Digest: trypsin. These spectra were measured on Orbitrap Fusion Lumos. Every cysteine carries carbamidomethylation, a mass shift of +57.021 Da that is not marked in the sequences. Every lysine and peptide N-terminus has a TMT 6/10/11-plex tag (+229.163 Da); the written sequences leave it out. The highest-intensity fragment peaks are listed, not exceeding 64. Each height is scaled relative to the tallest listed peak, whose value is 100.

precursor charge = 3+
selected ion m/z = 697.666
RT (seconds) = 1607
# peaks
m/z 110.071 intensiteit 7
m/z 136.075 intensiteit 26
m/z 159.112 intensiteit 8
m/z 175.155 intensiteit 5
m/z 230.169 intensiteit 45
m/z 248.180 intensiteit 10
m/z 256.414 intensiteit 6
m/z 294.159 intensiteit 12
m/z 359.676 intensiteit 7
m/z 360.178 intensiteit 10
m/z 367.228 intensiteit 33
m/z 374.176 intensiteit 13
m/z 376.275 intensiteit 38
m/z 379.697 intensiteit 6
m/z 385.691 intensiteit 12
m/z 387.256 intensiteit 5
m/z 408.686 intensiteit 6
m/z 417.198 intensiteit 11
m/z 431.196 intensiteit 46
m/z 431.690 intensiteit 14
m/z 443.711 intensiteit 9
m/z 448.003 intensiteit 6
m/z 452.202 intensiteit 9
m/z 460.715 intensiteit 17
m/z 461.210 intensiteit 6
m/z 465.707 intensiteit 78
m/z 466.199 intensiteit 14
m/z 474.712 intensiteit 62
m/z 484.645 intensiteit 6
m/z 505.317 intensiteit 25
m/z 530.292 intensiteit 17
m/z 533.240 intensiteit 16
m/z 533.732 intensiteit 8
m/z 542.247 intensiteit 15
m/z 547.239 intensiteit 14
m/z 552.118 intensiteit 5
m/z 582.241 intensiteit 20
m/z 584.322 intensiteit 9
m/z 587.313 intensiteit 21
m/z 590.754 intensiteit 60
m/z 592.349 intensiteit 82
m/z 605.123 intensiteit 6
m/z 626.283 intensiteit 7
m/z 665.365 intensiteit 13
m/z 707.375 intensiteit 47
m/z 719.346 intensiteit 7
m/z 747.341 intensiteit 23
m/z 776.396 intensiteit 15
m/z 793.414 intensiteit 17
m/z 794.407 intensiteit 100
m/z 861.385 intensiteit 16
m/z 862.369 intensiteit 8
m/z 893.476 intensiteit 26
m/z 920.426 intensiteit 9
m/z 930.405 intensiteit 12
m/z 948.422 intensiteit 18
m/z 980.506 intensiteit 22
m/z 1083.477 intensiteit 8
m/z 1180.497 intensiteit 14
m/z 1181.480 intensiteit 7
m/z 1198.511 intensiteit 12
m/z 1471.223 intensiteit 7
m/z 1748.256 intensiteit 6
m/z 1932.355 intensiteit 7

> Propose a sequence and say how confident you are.
- HYGCNSYSVSN(+0.98)SEK (99%)

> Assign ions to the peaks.
110.071 imm H; 136.075 imm Y; 230.169 whole tag; 294.159 b3^2+; 367.228 b1; 374.176 b4^2+; 376.275 y1; 431.196 b5^2+; 465.707 b6-H2O^2+; 466.199 b6-NH3^2+; 474.712 b6^2+; 505.317 y2; 530.292 b2; 547.239 b7-H2O^2+; 587.313 b3; 590.754 b8-H2O^2+; 592.349 y3; 707.375 y4; 719.346 a4; 747.341 b4; 776.396 y5-H2O; 794.407 y5; 861.385 b5; 893.476 y6; 920.426 a6; 930.405 b6-H2O; 948.422 b6; 980.506 y7; 1180.497 b8-H2O; 1181.480 b8-NH3; 1198.511 b8